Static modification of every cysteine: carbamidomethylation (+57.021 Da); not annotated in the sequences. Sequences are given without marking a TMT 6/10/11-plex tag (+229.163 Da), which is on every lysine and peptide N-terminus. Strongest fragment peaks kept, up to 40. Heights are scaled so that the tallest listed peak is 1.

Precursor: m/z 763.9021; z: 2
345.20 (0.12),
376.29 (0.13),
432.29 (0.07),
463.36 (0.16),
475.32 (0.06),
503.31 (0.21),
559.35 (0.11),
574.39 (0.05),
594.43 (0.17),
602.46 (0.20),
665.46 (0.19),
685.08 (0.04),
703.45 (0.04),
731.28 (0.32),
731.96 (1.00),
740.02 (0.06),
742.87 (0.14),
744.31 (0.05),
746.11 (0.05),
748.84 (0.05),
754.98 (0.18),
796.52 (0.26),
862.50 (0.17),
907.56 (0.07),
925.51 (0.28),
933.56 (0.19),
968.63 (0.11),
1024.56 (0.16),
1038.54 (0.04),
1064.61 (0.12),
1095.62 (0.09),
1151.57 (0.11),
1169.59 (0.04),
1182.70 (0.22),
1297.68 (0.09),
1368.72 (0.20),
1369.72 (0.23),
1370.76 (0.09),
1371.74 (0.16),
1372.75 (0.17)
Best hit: DSAVEMAMSK (99%)
Modified residues: only the fixed ones | Calculated mass: 1525.7886 Da | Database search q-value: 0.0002 | Protein's organism: Homo sapiens | Precursor neutral mass: 1525.790 Da | Order not shown by the fragments: none
Fragment assignments: b1 at 345.20, y1 at 376.29, b2 at 432.29, y2 at 463.36, a3 at 475.32, b3 at 503.31, a4 at 574.39, y3 at 594.43, b4 at 602.46, y4 at 665.46, a5 at 703.45, b5 at 731.28, prec-H2O²⁺ at 754.98, y5 at 796.52, b6 at 862.50, y6-H2O at 907.56, y6 at 925.51, b7 at 933.56, y7 at 1024.56, b8 at 1064.61, y8 at 1095.62, b9 at 1151.57, y9 at 1182.70

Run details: The specimen is from Homo sapiens. Recorded for this sample: run type: fraction series; strain: Jurkat; material: cells; health: T-cell acute lymphoblastic leukemia cell line; time: 4 hours; tmt channels: vehicle (DMSO) x3, ALV1 1 µM, ALV2 1 µM; fraction: 23. The digest was prepared with trypsin. Acquisition: CID on Orbitrap Fusion Lumos. Fragments were measured at unit resolution, so match them within 0.5 m/z.